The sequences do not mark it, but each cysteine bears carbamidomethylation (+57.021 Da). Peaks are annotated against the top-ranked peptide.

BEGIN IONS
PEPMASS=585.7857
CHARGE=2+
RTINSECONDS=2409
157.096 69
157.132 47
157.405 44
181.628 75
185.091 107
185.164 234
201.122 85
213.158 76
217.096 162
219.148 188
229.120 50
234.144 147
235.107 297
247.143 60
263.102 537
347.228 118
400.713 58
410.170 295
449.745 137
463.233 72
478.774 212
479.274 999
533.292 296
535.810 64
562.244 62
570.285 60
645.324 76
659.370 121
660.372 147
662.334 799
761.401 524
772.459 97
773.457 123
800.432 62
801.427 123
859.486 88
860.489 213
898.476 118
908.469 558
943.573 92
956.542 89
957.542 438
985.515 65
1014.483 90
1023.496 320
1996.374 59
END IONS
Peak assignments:
m/z 201.122: IS internal
m/z 219.148: FV-CO internal
m/z 229.120: VE internal
m/z 234.144: y2
m/z 235.107: a2
m/z 247.143: FV internal
m/z 263.102: b2
m/z 347.228: y3
m/z 410.170: b3
m/z 533.292: y5
m/z 662.334: y6
m/z 761.401: y7
m/z 908.469: y8
m/z 1023.496: y9
Matches:
- FDFVEGEISK (99%)
Calculated mass: 1169.5605 Da
Mass error: -3.1 ppm
Explained intensity: 49%
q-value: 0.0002
Protein match: Glutathione S-transferase 1 (GTT1, P40582)
Location: 160-169
Species: Saccharomyces cerevisiae
Order not fixed by the main ion series: G6-E7, S9-K10

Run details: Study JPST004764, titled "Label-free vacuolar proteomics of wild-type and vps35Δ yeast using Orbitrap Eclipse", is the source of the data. The sample comes from Saccharomyces cerevisiae. Sample details: strain: BY4741; material: isolated vacuoles; genotype: wild type; time: stationary phase. Proteins were proteolysed with trypsin. The instrument in this experiment was Orbitrap Eclipse; ions were fragmented by HCD.